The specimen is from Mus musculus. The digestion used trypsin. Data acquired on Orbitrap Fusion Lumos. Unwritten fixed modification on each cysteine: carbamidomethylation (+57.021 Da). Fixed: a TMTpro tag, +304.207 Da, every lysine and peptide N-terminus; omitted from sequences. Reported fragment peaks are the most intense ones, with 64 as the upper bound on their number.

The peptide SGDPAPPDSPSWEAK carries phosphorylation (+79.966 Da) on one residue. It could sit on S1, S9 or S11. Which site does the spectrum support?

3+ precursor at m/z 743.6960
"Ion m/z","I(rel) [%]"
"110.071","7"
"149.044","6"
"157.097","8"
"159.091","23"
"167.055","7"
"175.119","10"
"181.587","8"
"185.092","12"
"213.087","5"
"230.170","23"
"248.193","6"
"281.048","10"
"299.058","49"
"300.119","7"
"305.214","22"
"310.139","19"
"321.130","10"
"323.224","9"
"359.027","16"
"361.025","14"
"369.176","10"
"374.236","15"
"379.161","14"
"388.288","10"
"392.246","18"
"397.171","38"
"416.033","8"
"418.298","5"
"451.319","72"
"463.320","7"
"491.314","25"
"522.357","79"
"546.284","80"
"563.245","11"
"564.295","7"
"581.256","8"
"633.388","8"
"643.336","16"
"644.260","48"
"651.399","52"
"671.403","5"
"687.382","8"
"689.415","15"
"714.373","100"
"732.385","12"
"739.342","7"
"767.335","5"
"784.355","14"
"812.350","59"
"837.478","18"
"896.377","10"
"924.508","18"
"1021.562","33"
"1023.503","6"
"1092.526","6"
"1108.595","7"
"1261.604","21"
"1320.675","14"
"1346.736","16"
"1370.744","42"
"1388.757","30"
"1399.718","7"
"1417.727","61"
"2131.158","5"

The fragment evidence, b3+ at 644.260, b5+ at 812.350 and y10+ at 1417.727, agrees with S1 but not with S9. The fragment evidence, b3+ at 644.260, b5+ at 812.350 and y10+ at 1417.727, agrees with S1 but not with S11. The modification is placed on S1, which gives S(+79.97)GDPAPPDSPSWEAK.

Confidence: high, 99%
Identified fragments: 451.319 is y1+, 522.357 is y2+, 651.399 is y3+, 837.478 is y4+, 924.508 is y5+, 1021.562 is y6+, 1108.595 is y7+, 1320.675 is y9+, 1417.727 is y10+, 644.260 is b3+, 812.350 is b5+, 633.388 is y3-H2O+, 1399.718 is y10-H2O+, 546.284 is b3-H3PO4+, 643.336 is b4-H3PO4+, 714.373 is b5-H3PO4+, 1023.503 is b8-H3PO4+, 784.355 is a5+, 157.097 is SP-CO internal, 185.092 is SP internal, 213.087 is DP internal, 300.119 is PDS internal, 310.139 is PPD internal, 397.171 is PPDS internal, 581.256 is PPDSPS internal, 159.091 is W immonium, 305.214 is whole tag